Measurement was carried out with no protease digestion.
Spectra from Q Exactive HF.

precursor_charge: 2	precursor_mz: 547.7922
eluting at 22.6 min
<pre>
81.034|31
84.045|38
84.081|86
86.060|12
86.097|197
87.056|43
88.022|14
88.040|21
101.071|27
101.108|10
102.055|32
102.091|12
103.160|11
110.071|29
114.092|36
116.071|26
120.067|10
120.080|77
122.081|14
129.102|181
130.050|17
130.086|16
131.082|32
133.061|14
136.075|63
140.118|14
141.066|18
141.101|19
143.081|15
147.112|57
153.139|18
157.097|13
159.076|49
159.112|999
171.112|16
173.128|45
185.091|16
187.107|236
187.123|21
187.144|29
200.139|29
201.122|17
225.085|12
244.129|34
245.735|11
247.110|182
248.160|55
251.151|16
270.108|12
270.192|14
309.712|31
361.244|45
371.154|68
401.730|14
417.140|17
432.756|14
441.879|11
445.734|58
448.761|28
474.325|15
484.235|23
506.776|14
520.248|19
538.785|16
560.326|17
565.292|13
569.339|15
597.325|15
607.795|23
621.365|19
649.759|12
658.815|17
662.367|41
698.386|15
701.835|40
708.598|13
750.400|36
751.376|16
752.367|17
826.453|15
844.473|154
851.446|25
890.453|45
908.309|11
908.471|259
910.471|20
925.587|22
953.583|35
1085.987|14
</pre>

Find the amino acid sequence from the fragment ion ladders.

The precursor's neutral mass is 1093.570 Da, given m/z 547.7922 and charge 2+.

For the y series, read from the C-terminus and start from water plus a proton (19.018):
y1 147.112: +128.094 = K
y2 248.160: +101.048 = T
y3 361.244: +113.084 = L/I
y4 474.325: +113.081 = L/I
y5 621.365: +147.040 = M(+15.99)
y6 750.400: +129.035 = E
y7 851.446: +101.046 = T
y8 908.471: +57.025 = G
Last y ion to whole peptide (MH+): 186.11 = a gap (could be S + V, in either order)

Beginning at a proton (1.007), read the b ions from the N-terminus:
b2 187.107: +186.100 = a gap (could be S + V, in either order)
b3 244.129: +57.022 = G

From these steps alone: <186.100>GTEM[Oxidation]LLTK. I and L are not distinguished.

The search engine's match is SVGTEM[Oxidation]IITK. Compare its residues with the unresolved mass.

SV weighs 186.100, for the gap of 186.100.
Whole peptide: calculated 1093.569 Da, measured 1093.570.

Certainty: 99%
Annotated peaks:
159.112: a2
908.471: y8
187.107: b2
86.097: immonium L/I
129.102: y1-H2O
844.473: y8-CH4SO
84.081: immonium K-NH3
445.734: y8-H2O 2+
147.112: y1
248.160: y2
159.076: internal GT
890.453: y8-H2O
361.244: y3
84.045: immonium E-H2O
750.400: y6
244.129: b3
102.055: immonium E
131.082: internal GT-CO
851.446: y7
621.365: y5
141.066: internal GT-H2O
538.785: precursor-H2O 2+
130.086: y1-NH3
474.325: y4
157.097: internal VG
101.108: immonium K